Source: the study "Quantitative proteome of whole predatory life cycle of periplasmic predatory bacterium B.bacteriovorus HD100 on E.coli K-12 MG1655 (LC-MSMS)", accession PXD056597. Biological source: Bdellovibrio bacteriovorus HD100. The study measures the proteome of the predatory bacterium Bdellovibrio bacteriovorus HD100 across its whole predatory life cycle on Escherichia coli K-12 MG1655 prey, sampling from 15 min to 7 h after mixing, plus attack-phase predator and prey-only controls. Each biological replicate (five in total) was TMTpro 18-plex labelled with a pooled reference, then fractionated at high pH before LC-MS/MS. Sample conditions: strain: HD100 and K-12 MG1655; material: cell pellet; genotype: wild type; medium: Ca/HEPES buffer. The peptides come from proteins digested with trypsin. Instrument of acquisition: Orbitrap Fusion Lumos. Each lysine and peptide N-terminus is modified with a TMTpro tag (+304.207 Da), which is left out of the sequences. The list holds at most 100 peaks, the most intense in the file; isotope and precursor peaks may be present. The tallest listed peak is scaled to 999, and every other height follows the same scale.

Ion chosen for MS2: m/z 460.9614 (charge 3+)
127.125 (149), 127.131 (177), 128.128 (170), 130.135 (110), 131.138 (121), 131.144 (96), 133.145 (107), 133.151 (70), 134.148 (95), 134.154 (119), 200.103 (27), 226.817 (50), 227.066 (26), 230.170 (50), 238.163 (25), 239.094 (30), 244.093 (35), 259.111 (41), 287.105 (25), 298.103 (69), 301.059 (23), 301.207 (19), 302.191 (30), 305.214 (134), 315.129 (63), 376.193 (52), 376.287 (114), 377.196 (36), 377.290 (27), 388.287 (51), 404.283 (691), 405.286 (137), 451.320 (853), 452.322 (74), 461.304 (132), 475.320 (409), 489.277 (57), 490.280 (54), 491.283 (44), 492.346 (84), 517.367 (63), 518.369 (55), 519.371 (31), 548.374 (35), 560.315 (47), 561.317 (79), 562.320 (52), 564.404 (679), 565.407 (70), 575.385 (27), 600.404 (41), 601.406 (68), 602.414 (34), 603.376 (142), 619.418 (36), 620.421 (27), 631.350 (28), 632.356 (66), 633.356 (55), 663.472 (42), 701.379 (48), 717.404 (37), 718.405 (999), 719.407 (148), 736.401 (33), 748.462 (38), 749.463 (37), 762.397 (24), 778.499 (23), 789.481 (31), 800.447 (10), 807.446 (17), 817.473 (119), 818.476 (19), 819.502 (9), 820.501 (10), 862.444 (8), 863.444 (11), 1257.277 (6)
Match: VAQDVIK (confidence 0.99)
Modified residues: only the fixed ones | Share of listed intensity explained: 77% | Backbone bonds with an ion: 6 of 6 | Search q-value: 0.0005 | Protein match: Efflux transporter (nolG, Q6MIU0) | Position in protein: 296-302 | Protein's organism: Bdellovibrio bacteriovorus | Precursor neutral mass: 1379.862 Da | Order taken from the database: none
Assignments: 451.320 = y1+, 564.404 = y2+, 663.472 = y3+, 778.499 = y4+, 404.283 = b1+, 475.320 = b2+, 603.376 = b3+, 718.405 = b4+, 817.473 = b5+, 701.379 = b4-NH3+, 800.447 = b5-NH3+, 376.287 = a1+, 575.385 = a3+, 789.481 = a5+, 200.103 = internal AQ, 244.093 = internal QD, 315.129 = internal AQD, 305.214 = cleaved tag, 127.125 = tag reporter, 127.131 = tag reporter, 128.128 = tag reporter, 130.135 = tag reporter, 131.138 = tag reporter, 131.144 = tag reporter, 133.145 = tag reporter, 133.151 = tag reporter, 134.148 = tag reporter, 134.154 = tag reporter, 377.290 = a1+ M+1, 405.286 = b1+ M+1, 452.322 = y1+ M+1, 565.407 = y2+ M+1, 719.407 = b4+ M+1, 818.476 = b5+ M+1
Likely interfering peptide: VLTEAAINSR, 3+, precursor 459.94. Ions: 376.193 = y3+, 489.277 = y4+, 517.367 = b2+, 560.315 = y5+, 631.350 = y6+